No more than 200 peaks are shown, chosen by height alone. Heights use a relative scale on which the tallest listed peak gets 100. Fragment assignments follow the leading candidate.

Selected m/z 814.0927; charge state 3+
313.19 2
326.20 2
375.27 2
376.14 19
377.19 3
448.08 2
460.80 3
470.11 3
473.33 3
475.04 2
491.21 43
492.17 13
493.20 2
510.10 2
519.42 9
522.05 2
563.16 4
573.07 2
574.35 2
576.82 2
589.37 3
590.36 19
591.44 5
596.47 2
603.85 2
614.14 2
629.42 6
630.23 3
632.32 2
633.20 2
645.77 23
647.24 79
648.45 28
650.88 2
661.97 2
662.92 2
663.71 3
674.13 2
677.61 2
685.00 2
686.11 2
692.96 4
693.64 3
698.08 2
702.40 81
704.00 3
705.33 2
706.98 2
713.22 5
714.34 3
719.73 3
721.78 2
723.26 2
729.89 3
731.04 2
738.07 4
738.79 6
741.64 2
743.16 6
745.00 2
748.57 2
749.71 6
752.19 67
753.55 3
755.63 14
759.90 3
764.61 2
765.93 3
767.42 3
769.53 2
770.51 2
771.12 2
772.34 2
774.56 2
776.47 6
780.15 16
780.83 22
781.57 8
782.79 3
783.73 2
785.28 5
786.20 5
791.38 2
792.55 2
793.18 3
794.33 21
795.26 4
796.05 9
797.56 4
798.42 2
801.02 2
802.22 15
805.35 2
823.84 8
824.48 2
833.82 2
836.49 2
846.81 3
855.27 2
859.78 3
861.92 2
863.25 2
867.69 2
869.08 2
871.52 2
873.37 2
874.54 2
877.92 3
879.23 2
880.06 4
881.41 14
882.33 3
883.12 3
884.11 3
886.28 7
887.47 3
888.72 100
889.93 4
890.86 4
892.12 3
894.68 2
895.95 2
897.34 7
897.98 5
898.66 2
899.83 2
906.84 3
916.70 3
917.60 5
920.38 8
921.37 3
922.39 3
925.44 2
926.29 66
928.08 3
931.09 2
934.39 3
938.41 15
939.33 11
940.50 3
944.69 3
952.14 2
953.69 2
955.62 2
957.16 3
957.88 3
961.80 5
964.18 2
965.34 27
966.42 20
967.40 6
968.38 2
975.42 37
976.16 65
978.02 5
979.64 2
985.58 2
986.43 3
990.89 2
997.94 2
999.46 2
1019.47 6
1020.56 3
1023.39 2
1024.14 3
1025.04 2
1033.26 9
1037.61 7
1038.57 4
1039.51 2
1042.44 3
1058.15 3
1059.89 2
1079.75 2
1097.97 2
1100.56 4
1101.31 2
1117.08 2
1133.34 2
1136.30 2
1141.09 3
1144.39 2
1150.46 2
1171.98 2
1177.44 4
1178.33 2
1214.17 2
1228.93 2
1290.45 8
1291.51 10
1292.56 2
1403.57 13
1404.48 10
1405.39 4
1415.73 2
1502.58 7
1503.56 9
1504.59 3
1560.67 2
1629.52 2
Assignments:
y1 376.14
y2 491.21
y3 590.36
y4 647.24
y5 794.33
y6 881.41
y7 938.41
y8²⁺ 519.42
y16²⁺ 934.39
b6 802.22
b7 965.34
b9 1177.44
b10 1290.45
b10²⁺ 645.77
b11 1403.57
b11²⁺ 702.40
b12 1502.58
b12²⁺ 752.19
b13²⁺ 780.83
b14²⁺ 823.84
b16²⁺ 926.29
b17²⁺ 975.42
b18²⁺ 1033.26
y7-H2O 920.38
y8-H2O 1019.47
b6-NH3 785.28
b15-H2O²⁺ 888.72
y1 isotope 377.19
y2 isotope 492.17
y3 isotope 591.44
y5 isotope 795.26
y6 isotope 882.33
y7 isotope 939.33
b7 isotope 966.42
y8-H2O isotope 1020.56
b9 isotope 1178.33
b11 isotope 1404.48
Leading candidate: (+229.16)-DLDGN(+0.98)GYPDLIVGSFGVDK(+229.16)
Confidence: 0.95
Not ruled out: -
PTMs: a TMT 6/10/11-plex tag on the N-terminus, deamidation on N5 and a TMT 6/10/11-plex tag on K19 | Elemental formula: C104[13C]8H172N22[15N]2O36 | Explained intensity: 58% | Backbone bonds with an ion: 13 of 18 | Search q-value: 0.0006 | Species: Sus scrofa | Measured neutral mass: 2439.256 Da

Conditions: organism=Sus scrofa domesticus. The sample: material: lung tissue; tmt mix: control and hydrogen sulfide inhalation lung samples; fraction: fraction 4. The digest was prepared with trypsin. Fragmentation was carried out by CID, with Orbitrap Fusion Lumos as the instrument. Expect fragment mass errors of up to 0.5 m/z.